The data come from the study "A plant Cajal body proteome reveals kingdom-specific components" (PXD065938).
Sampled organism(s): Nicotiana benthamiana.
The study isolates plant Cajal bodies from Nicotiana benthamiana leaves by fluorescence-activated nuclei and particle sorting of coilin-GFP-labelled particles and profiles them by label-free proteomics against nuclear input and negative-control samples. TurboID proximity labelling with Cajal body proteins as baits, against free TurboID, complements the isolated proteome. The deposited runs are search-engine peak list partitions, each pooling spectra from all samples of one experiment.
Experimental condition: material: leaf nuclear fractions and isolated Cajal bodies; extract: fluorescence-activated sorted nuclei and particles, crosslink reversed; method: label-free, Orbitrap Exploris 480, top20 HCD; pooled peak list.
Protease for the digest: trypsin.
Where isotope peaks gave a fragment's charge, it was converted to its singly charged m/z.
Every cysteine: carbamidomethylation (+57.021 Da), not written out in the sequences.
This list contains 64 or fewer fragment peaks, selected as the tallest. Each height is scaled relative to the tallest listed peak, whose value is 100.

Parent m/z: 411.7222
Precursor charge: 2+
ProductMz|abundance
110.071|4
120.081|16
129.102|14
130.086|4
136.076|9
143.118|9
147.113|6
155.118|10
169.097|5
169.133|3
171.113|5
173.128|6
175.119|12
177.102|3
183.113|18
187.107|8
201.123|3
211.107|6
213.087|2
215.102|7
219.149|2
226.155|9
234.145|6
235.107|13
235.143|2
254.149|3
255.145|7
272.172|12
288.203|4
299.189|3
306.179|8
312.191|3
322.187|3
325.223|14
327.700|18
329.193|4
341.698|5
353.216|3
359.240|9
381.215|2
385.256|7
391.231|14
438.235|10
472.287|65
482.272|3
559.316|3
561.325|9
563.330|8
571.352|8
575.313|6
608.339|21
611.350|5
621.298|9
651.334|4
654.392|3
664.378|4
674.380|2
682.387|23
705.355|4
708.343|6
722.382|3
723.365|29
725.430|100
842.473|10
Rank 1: VDGLGFSK (almost certain)
PTMs: none
Elemental formula: C37H59N9O12
Calculated monoisotopic mass: 821.4283 Da
Bond coverage: 6 of 7
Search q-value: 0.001
Peak labels: 120.081 [immonium F], 129.102 [y1-H2O], 130.086 [y1-NH3], 147.113 [y1], 187.107 [a2], 211.107 [y4-NH3²⁺], 215.102 [b2], 234.145 [y2], 381.215 [y3], 438.235 [y4], 608.339 [y6], 705.355 [y7-H2O], 723.365 [y7]